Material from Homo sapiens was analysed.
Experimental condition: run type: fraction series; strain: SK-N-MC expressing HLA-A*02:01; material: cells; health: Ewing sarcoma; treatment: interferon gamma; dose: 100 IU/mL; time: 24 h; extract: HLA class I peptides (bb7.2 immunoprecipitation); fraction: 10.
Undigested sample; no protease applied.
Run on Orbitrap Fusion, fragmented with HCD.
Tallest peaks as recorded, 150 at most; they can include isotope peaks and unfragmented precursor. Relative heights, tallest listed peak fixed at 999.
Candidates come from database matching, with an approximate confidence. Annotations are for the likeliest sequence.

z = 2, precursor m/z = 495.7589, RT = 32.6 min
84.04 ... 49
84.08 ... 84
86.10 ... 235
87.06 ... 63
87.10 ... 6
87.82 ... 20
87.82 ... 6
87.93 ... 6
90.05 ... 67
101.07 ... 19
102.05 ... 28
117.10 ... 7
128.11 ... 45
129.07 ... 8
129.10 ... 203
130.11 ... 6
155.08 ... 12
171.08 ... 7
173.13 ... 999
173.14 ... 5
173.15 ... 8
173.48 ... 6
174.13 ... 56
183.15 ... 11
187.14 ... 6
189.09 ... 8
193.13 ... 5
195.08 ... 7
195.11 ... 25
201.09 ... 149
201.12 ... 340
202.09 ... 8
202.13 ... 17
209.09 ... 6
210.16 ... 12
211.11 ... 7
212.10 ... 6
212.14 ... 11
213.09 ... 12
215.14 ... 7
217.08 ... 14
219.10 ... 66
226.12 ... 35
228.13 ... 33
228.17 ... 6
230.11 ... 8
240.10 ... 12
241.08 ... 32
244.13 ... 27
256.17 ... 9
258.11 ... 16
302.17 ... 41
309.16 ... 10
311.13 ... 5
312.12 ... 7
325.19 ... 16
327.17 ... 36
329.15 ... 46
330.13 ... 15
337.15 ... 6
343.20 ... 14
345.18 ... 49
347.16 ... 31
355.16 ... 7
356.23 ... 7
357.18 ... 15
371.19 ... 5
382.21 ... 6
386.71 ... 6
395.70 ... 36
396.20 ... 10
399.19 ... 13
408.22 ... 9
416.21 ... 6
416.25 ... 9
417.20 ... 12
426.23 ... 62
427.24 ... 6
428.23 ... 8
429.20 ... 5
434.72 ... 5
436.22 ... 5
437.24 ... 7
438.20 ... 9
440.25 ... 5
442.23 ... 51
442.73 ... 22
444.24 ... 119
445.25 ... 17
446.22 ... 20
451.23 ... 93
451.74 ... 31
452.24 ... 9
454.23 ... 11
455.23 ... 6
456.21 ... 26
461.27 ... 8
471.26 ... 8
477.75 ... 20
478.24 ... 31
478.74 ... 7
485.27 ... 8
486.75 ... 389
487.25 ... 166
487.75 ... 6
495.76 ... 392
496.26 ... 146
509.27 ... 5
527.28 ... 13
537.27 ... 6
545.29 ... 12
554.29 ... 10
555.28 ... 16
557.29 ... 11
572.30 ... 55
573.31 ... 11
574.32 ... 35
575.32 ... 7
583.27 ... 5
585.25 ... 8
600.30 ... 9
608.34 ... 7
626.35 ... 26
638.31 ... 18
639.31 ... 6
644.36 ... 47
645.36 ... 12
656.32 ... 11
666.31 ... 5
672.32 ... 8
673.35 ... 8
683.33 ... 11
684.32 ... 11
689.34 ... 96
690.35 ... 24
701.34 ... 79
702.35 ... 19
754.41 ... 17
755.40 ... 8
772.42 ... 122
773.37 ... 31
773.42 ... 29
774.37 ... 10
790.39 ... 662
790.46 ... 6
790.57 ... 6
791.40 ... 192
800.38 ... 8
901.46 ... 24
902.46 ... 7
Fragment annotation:
y1+	90.05
y2+	219.10
y3+	347.16
y4+	446.22
y5+	574.32
y6+	689.34
y6++	345.18
y7+	790.39
y7++	395.70
b2+	201.12
b3+	302.17
b4+	417.20
b5+	545.29
b6+	644.36
b7+	772.42
b7++	386.71
b8+	901.46
b8++	451.23
y2-H2O+	201.09
y3-H2O+	329.15
y3-NH3+	330.13
y4-NH3+	429.20
y5-NH3+	557.29
y6-NH3+	672.32
y7-NH3+	773.37
b4-H2O+	399.19
b5-H2O+	527.28
b6-H2O+	626.35
b7-H2O+	754.41
b8-H2O++	442.23
a2+	173.13
prec-H2O++	486.75
prec++	495.76
int LT-CO	187.14
int TD-CO	189.09
int LT	215.14
int TD	217.08
int VQ	228.13
int KV	228.17
int QE-CO	230.11
int QE-H2O	240.10
int DK	244.13
int QE	258.11
int DKV	343.20
int KVQ	356.23
int VQE	357.18
int TDKV	444.24
int DKVQ	471.26
int KVQE	485.27
Imm-E-H2O	84.04
Imm-K-NH3	84.08
Imm-L/I	86.10
Imm-Q	101.07
Imm-E	102.05
Imm-L/I 13C	87.10
y2-H2O+ 13C	202.09
b2+ 13C	202.13
y7++ 13C	396.20
b8-H2O++ 13C	442.73
int TDKV 13C	445.25
b8++ 13C	451.74
prec-H2O++ 13C	487.25
prec++ 13C	496.26
y5+ 13C	575.32
b6+ 13C	645.36
y6+ 13C	690.35
b7+ 13C	773.42
y7-NH3+ 13C	774.37
y7+ 13C	791.40
b8+ 13C	902.46
Sequences that fit:
1) SLTDKVQEA 99%
Modified residues: none | Molecular formula: C41H71N11O17 | Calculated monoisotopic mass: 989.5029 Da | Mass error: +0.3 ppm | Backbone bonds with an ion: 7 of 8 | Protein: Histone-lysine N-methyltransferase 2A (KMT2A, Q03164) | Location: 3692-3700 | Taxon: Homo sapiens | Neutral mass: 989.503 Da | Stretches of unproven order: S1-L2